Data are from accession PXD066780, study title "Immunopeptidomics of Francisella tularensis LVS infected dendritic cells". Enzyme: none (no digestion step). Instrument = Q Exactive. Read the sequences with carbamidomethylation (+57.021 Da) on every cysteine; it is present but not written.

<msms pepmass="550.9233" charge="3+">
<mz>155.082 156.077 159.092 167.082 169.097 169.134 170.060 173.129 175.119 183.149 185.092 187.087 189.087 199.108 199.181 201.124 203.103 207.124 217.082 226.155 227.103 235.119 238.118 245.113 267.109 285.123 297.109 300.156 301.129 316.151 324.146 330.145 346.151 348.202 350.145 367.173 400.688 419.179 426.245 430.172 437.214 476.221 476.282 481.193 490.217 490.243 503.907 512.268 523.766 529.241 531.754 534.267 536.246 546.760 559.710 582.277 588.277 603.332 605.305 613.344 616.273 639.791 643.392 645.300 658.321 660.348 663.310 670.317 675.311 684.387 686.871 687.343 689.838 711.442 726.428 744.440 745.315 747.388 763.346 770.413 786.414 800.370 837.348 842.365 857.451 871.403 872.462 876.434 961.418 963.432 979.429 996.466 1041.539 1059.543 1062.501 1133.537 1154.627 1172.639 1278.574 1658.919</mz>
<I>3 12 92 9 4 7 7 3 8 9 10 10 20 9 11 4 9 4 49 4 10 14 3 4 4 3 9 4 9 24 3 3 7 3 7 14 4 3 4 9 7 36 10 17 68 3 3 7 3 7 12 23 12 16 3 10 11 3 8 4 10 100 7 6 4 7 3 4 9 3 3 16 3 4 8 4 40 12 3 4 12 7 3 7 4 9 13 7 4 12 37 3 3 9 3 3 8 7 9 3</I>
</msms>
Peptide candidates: {"SEVYHEPHIADAWP": "99%"}
Modifications: none
Molecular formula: C76H103N19O23
Calculated mass: 1649.7474 Da
Protein's organism: Mus musculus
Observed mass: 1649.748 Da
Peak labels:
  217.082 b(2)
  316.151 b(3)
  616.273 b(5)
  745.315 b(6)
  842.365 b(7)
  979.429 b(8)
  490.217 b(8)^2+
  546.760 b(9)^2+
  582.277 b(10)^2+
  1278.574 b(11)
  639.791 b(11)^2+
  675.311 b(12)^2+
  961.418 b(8)-18
  189.087 a(2)
  588.277 a(5)
  199.108 int EP-28
  207.124 int PH-28
  227.103 int EP
  235.119 int PH
  267.109 int HE
  300.156 int IAD
  301.129 int YH
  348.202 int PHI
  430.172 int YHE
  437.214 int HIAD
  529.241 int EVYH
  534.267 int PHIAD
  605.305 int PHIADA
  159.092 immonium W